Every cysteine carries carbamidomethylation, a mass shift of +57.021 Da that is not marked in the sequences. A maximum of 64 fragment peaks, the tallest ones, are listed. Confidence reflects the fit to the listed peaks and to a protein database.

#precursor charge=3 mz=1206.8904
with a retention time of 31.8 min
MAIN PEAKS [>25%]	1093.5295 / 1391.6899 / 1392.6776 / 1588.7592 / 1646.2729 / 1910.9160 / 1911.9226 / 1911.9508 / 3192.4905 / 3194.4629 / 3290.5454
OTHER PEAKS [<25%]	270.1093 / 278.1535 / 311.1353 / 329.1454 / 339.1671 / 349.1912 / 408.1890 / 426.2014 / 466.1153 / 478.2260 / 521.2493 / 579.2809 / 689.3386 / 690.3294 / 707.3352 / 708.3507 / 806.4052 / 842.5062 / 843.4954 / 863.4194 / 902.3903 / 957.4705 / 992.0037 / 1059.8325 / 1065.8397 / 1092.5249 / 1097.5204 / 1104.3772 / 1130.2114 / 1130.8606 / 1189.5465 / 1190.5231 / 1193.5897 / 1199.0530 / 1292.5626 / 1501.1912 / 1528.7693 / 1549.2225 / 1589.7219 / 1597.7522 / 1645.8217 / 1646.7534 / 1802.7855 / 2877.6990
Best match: SSGPPPPSGSSGNEAGAGAAAPASQHPTTGTGAVQTEAMK, 0.90
Precursor mass error: -4.4 ppm; Intensity explained: 41%; Bond coverage: 14 of 39; Precursor neutral mass: 3617.649 Da; Stretches of unproven order: S1-P4, P6-S8, G9-A21, P22-Q25, P27-T28, T31-A33, V34-Q35, M39-K40
Fragment ions: 278.15: y2 | 311.14: b4-H2O | 329.15: b4 | 339.17: int(SGPP) | 349.19: y3 | 408.19: b5-H2O | 426.20: b5 | 478.23: y4 | 521.25: int(PASQH) | 579.28: y5 | 689.34: b8-H2O | 707.34: b8 | 806.41: y7 | 863.42: y17-H2O^2+ | 1092.52: y11 | 1193.59: y12 | 1292.56: b30^2+ | 1391.69: y14 | 1528.77: y15 | 1588.76: y35-NH3^2+ | 1911.92: y19 | 3290.55: y36

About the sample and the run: Organism: Ovis aries. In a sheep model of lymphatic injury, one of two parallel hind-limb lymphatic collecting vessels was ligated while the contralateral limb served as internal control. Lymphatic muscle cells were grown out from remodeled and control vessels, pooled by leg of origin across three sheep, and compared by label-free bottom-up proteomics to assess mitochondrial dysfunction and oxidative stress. The sample: material: primary lymphatic muscle cells (cultured); medium: DMEM high glucose with 10% fetal bovine serum; pooling: cells pooled from three sheep by leg of origin. Digestion of the proteins employed trypsin. MS used: Q Exactive.